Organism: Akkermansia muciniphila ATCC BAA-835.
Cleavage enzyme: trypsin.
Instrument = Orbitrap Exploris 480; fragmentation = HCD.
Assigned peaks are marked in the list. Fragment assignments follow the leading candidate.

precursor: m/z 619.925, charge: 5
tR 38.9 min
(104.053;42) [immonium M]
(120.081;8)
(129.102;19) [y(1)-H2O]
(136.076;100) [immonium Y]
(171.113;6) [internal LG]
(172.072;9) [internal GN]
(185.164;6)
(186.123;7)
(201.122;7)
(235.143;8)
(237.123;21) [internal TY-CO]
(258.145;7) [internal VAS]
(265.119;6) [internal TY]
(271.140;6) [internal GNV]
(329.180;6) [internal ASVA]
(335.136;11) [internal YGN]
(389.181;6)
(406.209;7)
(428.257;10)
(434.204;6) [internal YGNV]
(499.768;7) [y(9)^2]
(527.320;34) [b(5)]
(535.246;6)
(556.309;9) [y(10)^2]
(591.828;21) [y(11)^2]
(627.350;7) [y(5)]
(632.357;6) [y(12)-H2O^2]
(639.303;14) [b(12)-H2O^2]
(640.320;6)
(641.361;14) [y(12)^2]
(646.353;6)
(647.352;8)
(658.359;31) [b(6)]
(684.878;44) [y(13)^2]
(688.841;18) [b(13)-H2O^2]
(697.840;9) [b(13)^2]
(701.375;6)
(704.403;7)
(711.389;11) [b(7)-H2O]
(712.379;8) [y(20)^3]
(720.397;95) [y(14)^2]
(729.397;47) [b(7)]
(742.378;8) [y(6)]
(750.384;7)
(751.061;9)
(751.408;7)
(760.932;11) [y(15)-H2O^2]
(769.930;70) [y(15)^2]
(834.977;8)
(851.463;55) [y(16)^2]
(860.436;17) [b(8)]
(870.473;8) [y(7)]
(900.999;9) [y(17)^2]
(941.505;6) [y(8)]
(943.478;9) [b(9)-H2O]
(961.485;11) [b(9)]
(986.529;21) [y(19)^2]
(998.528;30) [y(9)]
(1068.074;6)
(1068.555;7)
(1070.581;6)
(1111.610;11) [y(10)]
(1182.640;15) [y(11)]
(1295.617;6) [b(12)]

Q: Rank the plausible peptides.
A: KDLGLMAMTYGNVYVASVALGAKDEHTLK
Est. probability: 0.99